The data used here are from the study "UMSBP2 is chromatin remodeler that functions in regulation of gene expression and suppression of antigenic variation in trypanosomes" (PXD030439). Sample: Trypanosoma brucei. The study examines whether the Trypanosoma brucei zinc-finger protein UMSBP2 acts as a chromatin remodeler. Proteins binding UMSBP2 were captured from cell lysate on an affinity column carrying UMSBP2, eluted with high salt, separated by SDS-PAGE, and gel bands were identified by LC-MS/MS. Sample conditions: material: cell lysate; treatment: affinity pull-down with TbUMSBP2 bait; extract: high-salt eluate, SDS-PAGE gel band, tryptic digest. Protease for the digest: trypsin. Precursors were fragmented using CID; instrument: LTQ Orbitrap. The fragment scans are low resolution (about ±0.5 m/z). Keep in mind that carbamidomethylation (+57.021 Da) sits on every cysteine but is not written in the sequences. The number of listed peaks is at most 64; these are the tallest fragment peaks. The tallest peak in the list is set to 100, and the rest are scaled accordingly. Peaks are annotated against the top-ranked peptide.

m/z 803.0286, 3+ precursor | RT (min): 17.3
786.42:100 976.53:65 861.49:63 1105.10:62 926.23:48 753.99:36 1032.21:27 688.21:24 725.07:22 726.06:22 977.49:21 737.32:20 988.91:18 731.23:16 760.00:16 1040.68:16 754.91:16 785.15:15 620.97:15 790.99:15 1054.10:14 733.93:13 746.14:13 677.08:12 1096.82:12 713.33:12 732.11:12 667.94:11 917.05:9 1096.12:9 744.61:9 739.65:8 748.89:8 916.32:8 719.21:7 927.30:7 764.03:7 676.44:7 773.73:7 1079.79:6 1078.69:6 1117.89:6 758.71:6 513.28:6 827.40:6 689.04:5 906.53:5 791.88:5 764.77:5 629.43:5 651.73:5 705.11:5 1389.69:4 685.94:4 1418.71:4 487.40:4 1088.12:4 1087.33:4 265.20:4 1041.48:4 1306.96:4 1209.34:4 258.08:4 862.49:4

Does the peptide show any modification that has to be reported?
No, none.

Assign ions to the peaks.
667.94 y12(2+)
725.07 y13(2+) +D
753.99 y14(2+) +G
861.49 y17(2+) +SGA
926.23 y18(2+) +E
976.53 y19(2+) +T
1040.68 y20(2+) +Q
1105.10 y21(2+) +E
746.14 b16(2+)
629.43 y5-H2O
786.42 y6-NH3
917.05 y18-H2O(2+)
1096.12 y21-H2O(2+)

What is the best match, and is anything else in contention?
VVEQTESGAGDGSSEGNRVDEER - 99%

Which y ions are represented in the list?
y12, y13, y14, y17, y18, y19, y20 and y21.